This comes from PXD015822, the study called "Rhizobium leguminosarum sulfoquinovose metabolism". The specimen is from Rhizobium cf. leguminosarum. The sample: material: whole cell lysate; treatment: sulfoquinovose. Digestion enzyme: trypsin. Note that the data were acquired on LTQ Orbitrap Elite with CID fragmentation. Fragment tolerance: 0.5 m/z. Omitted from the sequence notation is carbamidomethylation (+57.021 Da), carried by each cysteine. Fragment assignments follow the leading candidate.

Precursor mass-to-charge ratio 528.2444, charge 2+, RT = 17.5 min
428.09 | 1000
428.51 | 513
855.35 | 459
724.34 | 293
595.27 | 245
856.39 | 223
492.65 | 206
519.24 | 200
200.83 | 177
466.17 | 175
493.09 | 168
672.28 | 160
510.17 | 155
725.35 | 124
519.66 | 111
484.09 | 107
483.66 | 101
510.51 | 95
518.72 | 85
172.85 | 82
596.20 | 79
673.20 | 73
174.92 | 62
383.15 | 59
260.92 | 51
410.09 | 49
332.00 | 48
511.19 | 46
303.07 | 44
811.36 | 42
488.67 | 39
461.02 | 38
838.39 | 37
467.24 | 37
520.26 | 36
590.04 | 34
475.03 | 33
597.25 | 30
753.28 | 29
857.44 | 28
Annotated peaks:
m/z 174.92: y1
m/z 303.07: y2
m/z 332.00: b3
m/z 428.09: y6²⁺
m/z 461.02: b4
m/z 466.17: y3
m/z 467.24: y3+i
m/z 483.66: y7-H2O²⁺
m/z 492.65: y7²⁺
m/z 519.24: p-H2O²⁺
m/z 590.04: b5
m/z 595.27: y4
m/z 596.20: y4+i
m/z 724.34: y5
m/z 725.35: y5+i
m/z 753.28: b6
m/z 838.39: y6-NH3
m/z 855.35: y6
m/z 856.39: y6+i
Suggested sequence: AEMEEYKR (almost certain, 99%)
Elemental formula: C44H70N12O16S
Mass error: -1.0 ppm
Explained intensity: 62%
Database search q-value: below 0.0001
Observed mass: 1054.474 Da